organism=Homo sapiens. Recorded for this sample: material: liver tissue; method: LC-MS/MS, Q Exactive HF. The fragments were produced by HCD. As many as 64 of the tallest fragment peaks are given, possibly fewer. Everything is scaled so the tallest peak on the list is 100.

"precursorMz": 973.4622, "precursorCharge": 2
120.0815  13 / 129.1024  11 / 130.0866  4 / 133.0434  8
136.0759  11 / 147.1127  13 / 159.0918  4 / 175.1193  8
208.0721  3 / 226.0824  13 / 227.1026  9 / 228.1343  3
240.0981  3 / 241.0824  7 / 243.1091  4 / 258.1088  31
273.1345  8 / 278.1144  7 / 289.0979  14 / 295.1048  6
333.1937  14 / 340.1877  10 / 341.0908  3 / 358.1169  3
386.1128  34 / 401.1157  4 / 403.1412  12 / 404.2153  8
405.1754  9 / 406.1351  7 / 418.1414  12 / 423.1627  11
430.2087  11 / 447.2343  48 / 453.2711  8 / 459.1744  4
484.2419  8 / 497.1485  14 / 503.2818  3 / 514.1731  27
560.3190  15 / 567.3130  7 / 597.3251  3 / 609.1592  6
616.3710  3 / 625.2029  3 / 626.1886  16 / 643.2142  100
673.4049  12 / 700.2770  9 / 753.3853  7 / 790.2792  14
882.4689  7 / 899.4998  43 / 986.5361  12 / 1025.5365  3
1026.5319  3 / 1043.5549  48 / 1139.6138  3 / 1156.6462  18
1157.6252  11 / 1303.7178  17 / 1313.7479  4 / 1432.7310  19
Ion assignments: 147.11 [y1], 333.19 [y2], 447.23 [y3], 560.32 [y4], 673.40 [y5], 899.50 [y7], 986.54 [y8], 1043.55 [y9], 1156.65 [y10], 1303.72 [y11], 1432.73 [y12], 226.08 [b2], 386.11 [b3], 514.17 [b4], 643.21 [b5], 790.28 [b6], 129.10 [y1-H2O], 130.09 [y1-NH3], 430.21 [y3-NH3], 882.47 [y7-NH3], 1025.54 [y9-H2O], 1026.53 [y9-NH3], 1139.61 [y10-NH3], 208.07 [b2-H2O], 497.15 [b4-NH3], 625.20 [b5-H2O], 626.19 [b5-NH3], 358.12 [a3], 227.10 [PE internal], 228.13 [IN internal], 240.10 [QE-H2O internal], 258.11 [QE internal], 289.10 [C(+57.02)Q internal], 340.19 [PEL internal], 403.14 [NC(+57.02)Q internal], 405.18 [QEF internal], 418.14 [C(+57.02)QE internal], 453.27 [PELI internal], 567.31 [PELIN internal], 120.08 [immonium F], 133.04 [immonium C(cam)], 159.09 [immonium W]
Candidates, best first:
#1 (-17.03)-QNC(+57.02)QEFLGSPELINWK (99%)
Formula: C87H128N22O27S | Calculated monoisotopic mass: 1944.9040 Da | Matched intensity: 82% | Protein match: Glycine N-acyltransferase (GLYAT, Q6IB77) | Residues: 84-99 | Protein's organism: Homo sapiens | Measured neutral mass: 1944.910 Da | Residues whose order the peaks leave open: Q1-N2, P10-E11